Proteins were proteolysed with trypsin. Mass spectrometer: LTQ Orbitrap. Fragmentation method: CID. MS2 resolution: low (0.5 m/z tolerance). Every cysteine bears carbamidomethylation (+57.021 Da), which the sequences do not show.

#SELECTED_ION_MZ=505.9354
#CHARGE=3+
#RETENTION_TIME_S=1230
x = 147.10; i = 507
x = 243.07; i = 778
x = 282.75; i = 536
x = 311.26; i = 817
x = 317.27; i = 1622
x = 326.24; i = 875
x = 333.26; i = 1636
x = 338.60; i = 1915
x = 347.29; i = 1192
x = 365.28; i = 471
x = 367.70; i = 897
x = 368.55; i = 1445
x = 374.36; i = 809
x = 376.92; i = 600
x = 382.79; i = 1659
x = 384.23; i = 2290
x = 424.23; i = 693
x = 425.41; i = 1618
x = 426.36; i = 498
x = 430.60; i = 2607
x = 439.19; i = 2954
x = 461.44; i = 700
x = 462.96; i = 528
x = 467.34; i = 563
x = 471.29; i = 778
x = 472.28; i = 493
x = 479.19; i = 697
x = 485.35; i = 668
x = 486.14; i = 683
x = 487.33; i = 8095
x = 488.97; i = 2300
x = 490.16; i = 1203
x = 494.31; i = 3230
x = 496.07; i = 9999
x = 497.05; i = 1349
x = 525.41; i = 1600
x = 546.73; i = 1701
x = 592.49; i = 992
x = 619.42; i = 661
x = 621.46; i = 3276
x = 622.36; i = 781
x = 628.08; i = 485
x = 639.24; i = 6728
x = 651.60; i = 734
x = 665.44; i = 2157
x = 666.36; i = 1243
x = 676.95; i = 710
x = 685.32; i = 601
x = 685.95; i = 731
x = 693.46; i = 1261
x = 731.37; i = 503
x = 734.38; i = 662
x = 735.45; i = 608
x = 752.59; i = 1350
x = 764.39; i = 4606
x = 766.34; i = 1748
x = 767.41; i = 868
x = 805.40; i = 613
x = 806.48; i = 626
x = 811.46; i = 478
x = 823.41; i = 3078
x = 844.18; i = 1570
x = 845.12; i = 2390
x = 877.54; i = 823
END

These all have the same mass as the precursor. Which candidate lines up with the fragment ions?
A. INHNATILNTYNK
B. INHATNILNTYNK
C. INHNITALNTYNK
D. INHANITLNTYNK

C. Count of matched b and y ions: 18 for A, 18 for B, 21 for C and 15 for D.

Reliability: almost certain, 99%
Fragment annotation:
y1	147.10
y2-H2O	243.07
b6²⁺ or b3-H2O	347.29
b3	365.28
y6²⁺	376.92
b7²⁺	382.79
y3	424.23
b8²⁺	439.19
y8²⁺	462.96
b4	479.19
b9-H2O²⁺	487.33
b9²⁺	496.07
y4	525.41
b10²⁺	546.73
b5	592.49
y5	639.24
b12²⁺	685.32
y6-H2O	734.38
b7	764.39
y7	823.41
b8	877.54